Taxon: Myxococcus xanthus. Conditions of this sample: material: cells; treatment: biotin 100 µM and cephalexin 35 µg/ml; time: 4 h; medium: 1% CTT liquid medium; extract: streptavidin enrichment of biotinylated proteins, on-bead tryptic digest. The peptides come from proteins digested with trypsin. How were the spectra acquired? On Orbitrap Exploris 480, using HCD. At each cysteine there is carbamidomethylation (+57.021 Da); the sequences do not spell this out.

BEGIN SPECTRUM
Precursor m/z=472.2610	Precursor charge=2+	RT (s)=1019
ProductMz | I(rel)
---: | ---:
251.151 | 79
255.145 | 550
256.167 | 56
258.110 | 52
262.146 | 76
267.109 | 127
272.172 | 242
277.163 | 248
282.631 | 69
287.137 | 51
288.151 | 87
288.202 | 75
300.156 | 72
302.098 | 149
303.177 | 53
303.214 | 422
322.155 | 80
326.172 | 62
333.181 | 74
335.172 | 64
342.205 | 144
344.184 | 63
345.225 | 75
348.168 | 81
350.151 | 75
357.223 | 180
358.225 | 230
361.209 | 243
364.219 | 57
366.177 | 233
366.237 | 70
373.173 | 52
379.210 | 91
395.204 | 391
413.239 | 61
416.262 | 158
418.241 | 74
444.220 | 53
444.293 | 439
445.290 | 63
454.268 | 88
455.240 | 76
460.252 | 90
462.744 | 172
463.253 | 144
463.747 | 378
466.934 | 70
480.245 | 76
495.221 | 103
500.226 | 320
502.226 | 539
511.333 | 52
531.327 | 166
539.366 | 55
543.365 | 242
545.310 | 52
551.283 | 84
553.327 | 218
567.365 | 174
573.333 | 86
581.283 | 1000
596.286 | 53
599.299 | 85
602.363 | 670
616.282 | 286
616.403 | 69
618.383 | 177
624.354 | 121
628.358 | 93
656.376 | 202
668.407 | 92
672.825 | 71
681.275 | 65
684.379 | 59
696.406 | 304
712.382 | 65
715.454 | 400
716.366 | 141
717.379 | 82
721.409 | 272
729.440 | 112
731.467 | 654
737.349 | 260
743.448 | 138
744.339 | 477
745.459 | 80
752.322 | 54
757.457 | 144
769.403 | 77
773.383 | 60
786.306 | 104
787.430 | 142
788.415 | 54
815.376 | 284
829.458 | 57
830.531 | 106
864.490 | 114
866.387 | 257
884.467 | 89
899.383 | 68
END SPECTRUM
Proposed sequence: RMPDVLGR [weak]
Assigned peaks:
b2	288.151
b5 2+	300.156
y3	345.225
y4	444.293
precursor-H2O 2+	463.253
precursor-NH3 2+	463.747
b4	500.226
b5-H2O	581.283
b5	599.299
y6	656.376
b6	712.382
b7	769.403
Apparently also in the isolation window: SRLPLEPAHIQR, 3+, precursor 472.94. Ions: y2 303.177, b3 357.223, y3 416.262, b5 567.365, y5 624.354, b6 696.406, y6 721.409, b8 864.490